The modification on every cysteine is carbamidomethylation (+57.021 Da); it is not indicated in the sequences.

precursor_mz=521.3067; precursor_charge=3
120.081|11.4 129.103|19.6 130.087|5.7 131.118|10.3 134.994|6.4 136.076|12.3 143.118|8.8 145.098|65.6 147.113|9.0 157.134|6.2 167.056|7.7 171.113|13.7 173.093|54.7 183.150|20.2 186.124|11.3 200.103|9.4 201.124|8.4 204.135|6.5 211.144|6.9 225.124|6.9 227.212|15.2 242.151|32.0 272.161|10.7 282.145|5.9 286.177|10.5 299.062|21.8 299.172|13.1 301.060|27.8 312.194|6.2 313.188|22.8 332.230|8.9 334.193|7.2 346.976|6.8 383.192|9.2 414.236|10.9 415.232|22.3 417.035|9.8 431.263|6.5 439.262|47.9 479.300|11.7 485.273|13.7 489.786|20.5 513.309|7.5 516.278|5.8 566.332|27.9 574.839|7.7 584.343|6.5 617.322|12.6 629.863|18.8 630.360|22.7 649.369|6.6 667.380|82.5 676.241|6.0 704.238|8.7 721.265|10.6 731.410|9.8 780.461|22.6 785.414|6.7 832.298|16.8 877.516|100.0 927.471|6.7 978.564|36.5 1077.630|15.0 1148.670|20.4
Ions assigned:
| m/z | ion |
|---|---|
| 120.08 | imm. F |
| 129.10 | y1-H2O |
| 130.09 | y1-NH3 |
| 143.12 | internal AV-CO |
| 145.10 | a2 |
| 147.11 | y1 |
| 171.11 | internal AV |
| 173.09 | b2 |
| 183.15 | internal PI-CO |
| 186.12 | internal GK |
| 200.10 | internal QA |
| 201.12 | internal VT |
| 211.14 | internal PI |
| 242.15 | internal LQ |
| 272.16 | internal AVT |
| 286.18 | b3 |
| 299.17 | internal QAV |
| 312.19 | internal TPI |
| 313.19 | internal ALQ |
| 332.23 | y3 |
| 334.19 | y6^2+ |
| 414.24 | b4 |
| 439.26 | y8^2+ |
| 479.30 | y4 |
| 485.27 | b5 |
| 489.79 | y9^2+ |
| 566.33 | y5 |
| 574.84 | y11^2+ |
| 584.34 | b6 |
| 629.86 | y12-H2O^2+ |
| 630.36 | y12-NH3^2+ |
| 649.37 | y6-H2O |
| 667.38 | y6 |
| 780.46 | y7 |
| 877.52 | y8 |
| 978.56 | y9 |
| 1077.63 | y10 |
| 1148.67 | y11 |
Assignment: TALQAVTPITSFGKK, 98%
Chemical formula: C71H120N18O21
Theoretical neutral mass: 1560.8875 Da
Precursor error: +6.9 ppm
Matched intensity: 75%
Backbone bonds with an ion: 12 of 14
Protein: DCC-interacting protein 13-beta (APPL2, Q8NEU8)
Precursor neutral mass: 1560.898 Da

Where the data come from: The specimen is from Homo sapiens. Fragmentation type: HCD.